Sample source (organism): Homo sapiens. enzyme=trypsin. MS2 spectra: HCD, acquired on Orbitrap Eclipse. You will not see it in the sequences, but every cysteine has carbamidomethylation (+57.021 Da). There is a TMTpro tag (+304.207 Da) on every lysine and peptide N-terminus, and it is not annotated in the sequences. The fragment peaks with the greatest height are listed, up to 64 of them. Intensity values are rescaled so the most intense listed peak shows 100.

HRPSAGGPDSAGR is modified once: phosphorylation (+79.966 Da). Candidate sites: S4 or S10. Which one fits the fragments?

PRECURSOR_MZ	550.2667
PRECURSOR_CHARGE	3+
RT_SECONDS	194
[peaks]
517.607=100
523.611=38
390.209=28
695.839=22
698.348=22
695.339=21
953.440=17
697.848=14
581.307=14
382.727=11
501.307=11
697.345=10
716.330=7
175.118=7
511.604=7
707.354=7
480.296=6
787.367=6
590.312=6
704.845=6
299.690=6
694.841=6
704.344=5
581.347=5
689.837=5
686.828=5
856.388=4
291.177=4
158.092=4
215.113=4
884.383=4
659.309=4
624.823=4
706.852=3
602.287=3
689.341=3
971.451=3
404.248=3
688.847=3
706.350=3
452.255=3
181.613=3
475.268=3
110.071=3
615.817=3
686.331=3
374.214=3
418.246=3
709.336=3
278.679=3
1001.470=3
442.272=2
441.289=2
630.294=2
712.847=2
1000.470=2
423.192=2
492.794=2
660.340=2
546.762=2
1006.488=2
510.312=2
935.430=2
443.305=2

Agreement with y4 at 390.209, y8 at 716.330 and y9 at 787.367 is found for S4 but not for S10. The modification is assigned to S4: HRPS(ph)AGGPDSAGR.

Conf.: 0.99
Labelled peaks: immonium H = 110.071 | y1-NH3 = 158.092 | y1 = 175.118 | y2-NH3 = 215.113 | b2-NH3 2+ = 291.177 | b2 2+ = 299.690 | b4-H3PO4 2+ = 382.727 | y4 = 390.209 | b5-H3PO4 2+ = 418.246 | b1 = 442.272 | b7-H3PO4 2+ = 475.268 | precursor-H3PO4 3+ = 517.607 | b9-H3PO4 2+ = 581.307 | b2-NH3 = 581.347 | y6 = 602.287 | b10-H3PO4 2+ = 624.823 | b9 2+ = 630.294 | y7 = 659.309 | b11-H3PO4 2+ = 660.340 | b12-H3PO4 2+ = 688.847 | y8 = 716.330 | y9 = 787.367 | y10-H3PO4 = 856.388 | y11-H3PO4 = 953.440